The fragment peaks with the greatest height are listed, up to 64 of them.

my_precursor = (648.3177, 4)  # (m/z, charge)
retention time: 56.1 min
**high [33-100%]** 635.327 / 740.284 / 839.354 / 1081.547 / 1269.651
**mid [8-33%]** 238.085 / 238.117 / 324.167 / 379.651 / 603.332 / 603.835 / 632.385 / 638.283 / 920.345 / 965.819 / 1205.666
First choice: SHVEDGDVAGSPAVPPAEQDPM[Oxidation]KLK (low, 60%)
Matched peaks: y11^2+ = 635.327, b7 = 740.284, b8 = 839.354, y11 = 1269.651, y11-CH4SO^2+ iso1 = 603.835, y11-CH4SO^2+ = 603.332, b3 = 324.167, y5 = 632.385

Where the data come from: Sample species: Mus musculus. The proteins were cleaved with trypsin. The instrument was Orbitrap Exploris 480, and the fragmentation method was HCD.